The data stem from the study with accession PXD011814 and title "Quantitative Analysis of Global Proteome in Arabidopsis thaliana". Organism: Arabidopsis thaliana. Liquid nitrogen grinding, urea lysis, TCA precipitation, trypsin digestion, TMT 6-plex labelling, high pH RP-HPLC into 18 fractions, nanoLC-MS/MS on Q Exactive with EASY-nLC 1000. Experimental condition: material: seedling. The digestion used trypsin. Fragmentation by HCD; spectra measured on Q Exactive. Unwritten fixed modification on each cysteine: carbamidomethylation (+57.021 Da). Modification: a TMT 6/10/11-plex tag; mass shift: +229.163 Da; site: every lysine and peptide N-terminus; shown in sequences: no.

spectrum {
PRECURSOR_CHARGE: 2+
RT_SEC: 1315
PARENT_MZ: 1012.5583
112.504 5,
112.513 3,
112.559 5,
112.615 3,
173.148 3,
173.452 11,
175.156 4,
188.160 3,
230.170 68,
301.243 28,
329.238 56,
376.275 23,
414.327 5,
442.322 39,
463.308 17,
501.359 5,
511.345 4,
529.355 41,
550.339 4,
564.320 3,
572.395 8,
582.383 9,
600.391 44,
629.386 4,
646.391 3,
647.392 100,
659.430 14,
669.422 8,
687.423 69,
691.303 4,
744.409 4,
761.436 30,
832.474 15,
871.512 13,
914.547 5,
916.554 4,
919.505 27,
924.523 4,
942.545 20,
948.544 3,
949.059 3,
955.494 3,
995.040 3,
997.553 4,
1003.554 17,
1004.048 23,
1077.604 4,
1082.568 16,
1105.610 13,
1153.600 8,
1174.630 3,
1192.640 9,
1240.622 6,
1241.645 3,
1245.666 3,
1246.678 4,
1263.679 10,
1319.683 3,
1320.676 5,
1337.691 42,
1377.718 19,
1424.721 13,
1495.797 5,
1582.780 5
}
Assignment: VLSASPSAYSANPSSK - near certain
Modifications: only the fixed ones
Chemical formula: C83[13C]8H148N20[15N]2O29
Theoretical neutral mass: 2023.0992 Da
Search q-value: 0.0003
Observed mass: 2023.102 Da
Assignments: 230.170 (whole tag); 301.243 (a1); 329.238 (b1); 376.275 (y1); 414.327 (a2); 442.322 (b2); 463.308 (y2); 501.359 (a3); 511.345 (b3-H2O); 529.355 (b3); 550.339 (y3); 572.395 (a4); 582.383 (b4-H2O); 600.391 (b4); 629.386 (y4-H2O); 647.392 (y4); 659.430 (a5); 687.423 (b5); 744.409 (y5-NH3); 761.436 (y5); 832.474 (y6); 871.512 (b7); 914.547 (a8); 919.505 (y7); 942.545 (b8); 1003.554 (p-H2O++); 1004.048 (p-NH3++); 1082.568 (y8); 1105.610 (b9); 1153.600 (y9); 1174.630 (b10-H2O); 1192.640 (b10); 1245.666 (b11-H2O); 1246.678 (b11-H2O isotope); 1263.679 (b11); 1319.683 (y11-H2O); 1337.691 (y11); 1377.718 (b12); 1424.721 (y12); 1582.780 (y14)